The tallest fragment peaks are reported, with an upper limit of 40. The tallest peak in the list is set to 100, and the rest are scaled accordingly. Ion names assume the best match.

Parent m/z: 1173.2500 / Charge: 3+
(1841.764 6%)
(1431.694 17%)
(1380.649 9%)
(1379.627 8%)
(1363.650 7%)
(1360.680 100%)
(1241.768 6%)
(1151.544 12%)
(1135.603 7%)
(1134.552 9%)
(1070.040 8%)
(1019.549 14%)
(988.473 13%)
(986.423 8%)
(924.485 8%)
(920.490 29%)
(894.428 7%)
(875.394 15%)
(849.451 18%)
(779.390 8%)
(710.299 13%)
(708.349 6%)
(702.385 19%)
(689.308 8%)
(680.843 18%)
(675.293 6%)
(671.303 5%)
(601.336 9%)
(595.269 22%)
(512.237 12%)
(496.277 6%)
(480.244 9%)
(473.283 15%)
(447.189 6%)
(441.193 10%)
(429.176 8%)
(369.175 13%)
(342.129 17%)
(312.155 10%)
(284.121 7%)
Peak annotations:
mz,ion
284.121,internal-PEG
312.155,internal-PVD
342.129,internal-DPE
369.175,internal-GPVD
429.176,b4-H2O
441.193,internal-PEDV
447.189,b4
473.283,y4
480.244,internal-PEGPV
496.277,b5-CH4SO
595.269,internal-PEGPVD
601.336,y5
671.303,b6-H2O
680.843,y12²⁺
689.308,b6
702.385,y6
849.451,y7
875.394,b7
920.490,y8
988.473,b8
1019.549,y9
1070.040,y20²⁺
1151.544,b9
1360.680,y12
1379.627,b11
1431.694,y13
Possible peptides: {"ELGM[Oxidation]IEWIYLDPEGPVDLAPEDVAFTQGLQR": 0.90}
Molecular formula: C159H241N37O51S; Calculated mass: 3516.7123 Da; Explained intensity: 79%; Cleavages seen: 14 of 30; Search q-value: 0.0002; Species: Mus musculus; Measured neutral mass: 3516.728 Da; Order taken from the database: E1-M4, I5-E6, L10-D11, P12-L18, P20-D22, G28-R31

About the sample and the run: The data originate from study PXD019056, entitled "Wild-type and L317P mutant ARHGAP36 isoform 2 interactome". Species of origin: Mus musculus. The sample: strain: NIH-3T3; material: fibroblast cells; treatment: retroviral transduction of ARHGAP36-LAP; time: 24 hours after transduction; medium: DMEM with 10% calf serum; extract: LAP tandem affinity purification (anti-GFP and S-protein beads), on-bead digest. Proteolytic enzyme: trypsin.